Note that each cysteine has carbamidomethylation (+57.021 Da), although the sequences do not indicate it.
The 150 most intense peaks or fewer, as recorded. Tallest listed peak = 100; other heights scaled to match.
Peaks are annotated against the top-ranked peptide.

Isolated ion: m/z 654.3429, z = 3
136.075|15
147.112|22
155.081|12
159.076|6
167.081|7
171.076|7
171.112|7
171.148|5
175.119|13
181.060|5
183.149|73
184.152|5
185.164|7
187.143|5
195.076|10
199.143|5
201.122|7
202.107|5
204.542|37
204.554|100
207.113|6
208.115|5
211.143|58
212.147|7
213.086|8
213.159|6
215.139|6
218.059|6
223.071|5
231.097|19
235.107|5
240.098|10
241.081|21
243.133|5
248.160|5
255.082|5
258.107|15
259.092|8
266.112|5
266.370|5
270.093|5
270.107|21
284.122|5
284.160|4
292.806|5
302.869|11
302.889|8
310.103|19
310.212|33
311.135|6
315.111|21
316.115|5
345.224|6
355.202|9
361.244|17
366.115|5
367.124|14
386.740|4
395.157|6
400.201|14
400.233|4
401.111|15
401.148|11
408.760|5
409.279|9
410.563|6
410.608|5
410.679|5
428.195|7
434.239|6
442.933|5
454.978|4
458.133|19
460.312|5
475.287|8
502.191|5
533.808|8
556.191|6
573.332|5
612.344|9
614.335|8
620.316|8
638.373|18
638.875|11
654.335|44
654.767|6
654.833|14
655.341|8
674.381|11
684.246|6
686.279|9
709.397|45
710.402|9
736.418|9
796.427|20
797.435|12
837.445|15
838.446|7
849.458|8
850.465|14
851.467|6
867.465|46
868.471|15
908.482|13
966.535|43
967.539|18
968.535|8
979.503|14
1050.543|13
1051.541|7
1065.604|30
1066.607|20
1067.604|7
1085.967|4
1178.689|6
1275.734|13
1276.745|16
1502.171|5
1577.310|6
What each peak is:
  147.112 y1
  201.122 y4-NH3^2+
  231.097 a2
  241.081 b2-H2O
  259.092 b2
  310.212 int PIV
  315.111 int CGP
  316.115 int CGP iso1
  355.202 y7^2+
  401.111 b3-H2O
  409.279 int PIVV
  428.195 int CGPL
  434.239 y9^2+
  458.133 b4-H2O
  475.287 y5
  612.344 y6
  638.373 y13^2+
  638.875 y13^2+ iso1
  686.279 b6
  709.397 y7
  710.402 y7 iso1
  796.427 y8
  797.435 y8 iso1
  849.458 y9-H2O
  867.465 y9
  868.471 y9 iso1
  966.535 y10
  967.539 y10 iso1
  968.535 y10 iso2
  1065.604 y11
  1066.607 y11 iso1
  1067.604 y11 iso2
  1178.689 y12
  1275.734 y13
  1276.745 y13 iso1
Possible identities:
1. EECGPLPIVVASPHGALSK [99%]
Formula: C86H141N23O27S; Monoisotopic mass: 1960.0088 Da; Error: -1.0 ppm; Backbone bonds with an ion: 11 of 18; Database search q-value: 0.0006; Protein match: Small ribosomal subunit protein uS5m (Mrps5, Q99N87); Protein positions: 377-395; Measured neutral mass: 1960.007 Da

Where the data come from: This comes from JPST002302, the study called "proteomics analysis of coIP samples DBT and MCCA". The sample was sourced from Mus musculus. Sample conditions: genotype: wild type; treatment: IgG control pull-down. Protein digestion was performed with trypsin. Instrument = Q Exactive; fragmentation = HCD.